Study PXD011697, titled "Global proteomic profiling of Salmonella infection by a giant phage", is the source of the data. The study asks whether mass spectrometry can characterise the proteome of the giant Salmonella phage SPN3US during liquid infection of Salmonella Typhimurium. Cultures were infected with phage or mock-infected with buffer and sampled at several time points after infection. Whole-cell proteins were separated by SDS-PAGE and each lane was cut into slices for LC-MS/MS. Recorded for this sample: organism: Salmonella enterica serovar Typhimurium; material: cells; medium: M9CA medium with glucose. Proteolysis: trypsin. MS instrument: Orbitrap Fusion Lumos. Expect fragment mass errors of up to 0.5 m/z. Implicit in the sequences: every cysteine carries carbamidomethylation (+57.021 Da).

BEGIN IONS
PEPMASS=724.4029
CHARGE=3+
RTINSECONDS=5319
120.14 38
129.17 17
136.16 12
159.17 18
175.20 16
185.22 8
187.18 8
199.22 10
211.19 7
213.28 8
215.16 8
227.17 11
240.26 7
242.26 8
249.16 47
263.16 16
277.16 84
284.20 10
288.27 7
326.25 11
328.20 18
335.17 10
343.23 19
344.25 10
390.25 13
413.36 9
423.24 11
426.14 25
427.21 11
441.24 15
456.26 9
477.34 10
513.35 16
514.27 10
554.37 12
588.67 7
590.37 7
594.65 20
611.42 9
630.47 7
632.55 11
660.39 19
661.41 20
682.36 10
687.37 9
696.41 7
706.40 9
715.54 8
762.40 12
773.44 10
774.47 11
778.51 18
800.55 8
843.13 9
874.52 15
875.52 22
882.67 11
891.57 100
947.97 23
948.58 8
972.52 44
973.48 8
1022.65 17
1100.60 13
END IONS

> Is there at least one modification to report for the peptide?
None to report.

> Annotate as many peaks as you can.
477.34 y5
590.37 y6 +L
661.41 y7 +A
762.40 y8 +T
875.52 y9 +I
972.52 y10 +P
1100.60 y11 +K
778.51 y15++
843.13 y16++ +E
277.16 b2 +FE
129.17 y1-H2O
696.41 b12-H2O++
249.16 a2
390.25 y4 or b3
882.67 b16-H2O++ or y17-H2O++
891.57 y17++ or b16++
120.14 immonium F
973.48 y10 isotope

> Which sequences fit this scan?
#1 FELPETILQKPITALSGGEK (confident, 99%)

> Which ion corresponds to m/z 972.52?
The peak at m/z 972.52 is assigned to y10, which represents the last 10 residues (PITALSGGEK), charge 1+.

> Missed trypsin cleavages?
No missed sites.

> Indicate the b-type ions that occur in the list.
b2.

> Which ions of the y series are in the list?
y5, y6, y7, y8, y9, y10, y11, y15 and y16.